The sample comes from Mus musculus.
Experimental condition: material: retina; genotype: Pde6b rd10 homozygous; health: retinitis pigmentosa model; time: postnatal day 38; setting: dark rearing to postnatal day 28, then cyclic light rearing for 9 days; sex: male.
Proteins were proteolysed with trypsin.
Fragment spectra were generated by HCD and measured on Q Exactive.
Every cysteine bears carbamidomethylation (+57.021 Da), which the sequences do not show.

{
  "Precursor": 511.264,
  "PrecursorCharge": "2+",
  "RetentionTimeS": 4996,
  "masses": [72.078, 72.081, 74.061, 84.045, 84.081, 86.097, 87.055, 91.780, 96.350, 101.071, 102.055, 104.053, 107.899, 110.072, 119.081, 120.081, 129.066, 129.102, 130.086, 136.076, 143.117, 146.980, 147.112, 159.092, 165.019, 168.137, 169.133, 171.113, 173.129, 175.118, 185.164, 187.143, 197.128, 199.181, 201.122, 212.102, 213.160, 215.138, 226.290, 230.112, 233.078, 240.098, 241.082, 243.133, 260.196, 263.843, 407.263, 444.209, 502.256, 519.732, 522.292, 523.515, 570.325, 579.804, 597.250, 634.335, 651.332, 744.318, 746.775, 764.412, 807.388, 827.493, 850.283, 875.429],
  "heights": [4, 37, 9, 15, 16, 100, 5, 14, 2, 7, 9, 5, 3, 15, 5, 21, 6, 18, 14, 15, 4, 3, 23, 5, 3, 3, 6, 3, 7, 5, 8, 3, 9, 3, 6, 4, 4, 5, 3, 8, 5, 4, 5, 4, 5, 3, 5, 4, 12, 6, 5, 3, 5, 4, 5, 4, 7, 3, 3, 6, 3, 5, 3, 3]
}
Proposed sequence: QELEDFLK [very high]
Modifications: none
Calculated mass: 1020.5128 Da
Matched intensity: 55%
Backbone bonds with an ion: 6 of 7
Taxon: Mus musculus
Peaks accounted for: 84.05 imm. E-H2O | 84.08 imm. K-NH3 | 86.10 imm. L/I | 101.07 a1 | 102.06 imm. E | 120.08 imm. F | 129.10 y1-H2O | 130.09 y1-NH3 | 147.11 y1 | 215.14 internal EL-CO | 230.11 a2 | 240.10 b2-H2O | 241.08 b2-NH3 | 243.13 internal EL | 260.20 y2 | 407.26 y3 | 502.26 precursor-H2O++ | 522.29 y4 | 597.25 b5-H2O | 651.33 y5 | 744.32 b6-H2O | 764.41 y6